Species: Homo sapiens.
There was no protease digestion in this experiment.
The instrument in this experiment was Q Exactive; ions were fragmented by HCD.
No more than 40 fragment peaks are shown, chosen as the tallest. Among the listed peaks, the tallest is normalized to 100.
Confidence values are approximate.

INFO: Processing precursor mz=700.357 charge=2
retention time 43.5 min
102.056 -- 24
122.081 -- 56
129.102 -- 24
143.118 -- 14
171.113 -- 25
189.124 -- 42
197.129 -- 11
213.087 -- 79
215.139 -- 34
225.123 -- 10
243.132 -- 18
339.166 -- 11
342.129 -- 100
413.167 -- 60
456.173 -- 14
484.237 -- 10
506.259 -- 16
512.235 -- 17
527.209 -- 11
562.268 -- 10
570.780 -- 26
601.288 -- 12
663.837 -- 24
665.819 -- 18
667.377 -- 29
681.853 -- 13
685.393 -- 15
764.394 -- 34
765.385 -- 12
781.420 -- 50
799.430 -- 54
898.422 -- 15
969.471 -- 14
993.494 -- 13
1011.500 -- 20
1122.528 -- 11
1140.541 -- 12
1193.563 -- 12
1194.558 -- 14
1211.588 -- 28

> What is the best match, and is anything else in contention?
ELNKSINPDEAVA (prob. 99%)

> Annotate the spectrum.
a1 = 102.056, y2-H2O = 171.113, y2 = 189.124, int(PD) = 213.087, a2 = 215.139, b2-H2O = 225.123, b2 = 243.132, b3-H2O = 339.166, int(PDE) = 342.129, int(PDEA) = 413.167, int(NPDE) = 456.173, b9^2+ = 506.259, int(PDEAV) = 512.235, b10-NH3^2+ = 562.268, b10^2+ = 570.780, y6 = 601.288, b6-H2O = 667.377, b6 = 685.393, b7-H2O = 781.420, b7 = 799.430, y9-NH3 = 898.422, b9-H2O = 993.494, b9 = 1011.500, b10-H2O = 1122.528, b10 = 1140.541, b11-H2O = 1193.563, b11-NH3 = 1194.558, b11 = 1211.588

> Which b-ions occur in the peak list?
b2, b6, b7, b9, b10 and b11.

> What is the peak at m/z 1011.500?
Peak at m/z 1011.500, assigned b9: the first 9 residues (ELNKSINPD), charge 1+.